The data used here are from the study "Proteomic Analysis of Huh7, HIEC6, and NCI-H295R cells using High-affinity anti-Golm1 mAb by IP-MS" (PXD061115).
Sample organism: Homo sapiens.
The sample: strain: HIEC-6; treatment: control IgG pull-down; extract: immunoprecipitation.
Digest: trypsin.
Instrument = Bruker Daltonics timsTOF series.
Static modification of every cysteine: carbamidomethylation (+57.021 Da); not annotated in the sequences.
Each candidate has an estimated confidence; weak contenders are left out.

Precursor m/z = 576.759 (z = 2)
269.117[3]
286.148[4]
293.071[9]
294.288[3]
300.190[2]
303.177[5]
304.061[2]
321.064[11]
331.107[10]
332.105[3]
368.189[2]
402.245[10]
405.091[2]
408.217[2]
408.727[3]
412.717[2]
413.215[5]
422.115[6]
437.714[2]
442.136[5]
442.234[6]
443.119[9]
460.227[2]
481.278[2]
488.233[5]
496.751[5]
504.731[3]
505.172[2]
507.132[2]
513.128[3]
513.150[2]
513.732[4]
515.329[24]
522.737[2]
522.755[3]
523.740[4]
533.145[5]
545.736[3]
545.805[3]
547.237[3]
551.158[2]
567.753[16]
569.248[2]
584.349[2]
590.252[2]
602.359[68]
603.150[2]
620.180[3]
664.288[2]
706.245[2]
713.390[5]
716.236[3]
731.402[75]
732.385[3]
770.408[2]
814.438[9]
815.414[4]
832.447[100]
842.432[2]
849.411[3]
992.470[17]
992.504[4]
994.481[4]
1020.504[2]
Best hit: CCTESLVNR[Methyl]
Probability correct: 0.90
Other contenders: none
Bonds covered: 6 of 8
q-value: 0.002
Precursor neutral mass: 1151.503 Da
Peak annotations: {"y2-NH3": 286.148, "a2": 293.071, "SLV internal": 300.190, "y2": 303.177, "b2": 321.064, "y3": 402.245, "y7-NH3++": 408.217, "b3": 422.115, "y8-NH3++": 488.233, "y4": 515.329, "b4-H2O": 533.145, "b4": 551.158, "precursor-H2O++": 567.753, "y5-H2O": 584.349, "y5": 602.359, "b5-H2O": 620.180, "y6-H2O": 713.390, "y6": 731.402, "y7-H2O": 814.438, "y7": 832.447}